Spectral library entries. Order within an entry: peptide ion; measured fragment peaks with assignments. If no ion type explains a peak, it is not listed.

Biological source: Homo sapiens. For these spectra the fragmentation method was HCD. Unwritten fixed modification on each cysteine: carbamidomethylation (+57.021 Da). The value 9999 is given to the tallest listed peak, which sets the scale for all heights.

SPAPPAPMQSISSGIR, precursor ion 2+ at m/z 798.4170
  [141.1026, 605] (internal PA-CO)
  [157.0977, 685] (a(2))
  [169.0976, 804] (internal PA)
  [175.1193, 311] (y(1))
  [185.0928, 832] (b(2))
  [195.1136, 688] (internal PP)
  [229.1005, 161] (internal PM)
  [238.1196, 1639] (b(3)-H2O)
  [256.1299, 668] (b(3))
  [266.1508, 1875] (internal PAP)
  [337.1877, 302] (internal APPA)
  [353.1822, 196] (b(4))
  [357.1605, 272] (internal PMQ)
  [519.2912, 635] (y(5))
  [538.2834, 1581] (y(10)++)
  [573.8035, 231] (y(11)++)
  [622.3278, 1046] (y(12)++)
  [632.3775, 203] (y(6))
  [670.8557, 9999] (y(13)++)
  [719.4108, 1461] (y(7))
  [847.4606, 840] (y(8))
  [978.5107, 267] (y(9))
  [1075.5605, 4975] (y(10))
  [1146.6033, 886] (y(11))
  [1243.6486, 3496] (y(12))
  [1340.6981, 992] (y(13))
P(correct): 99%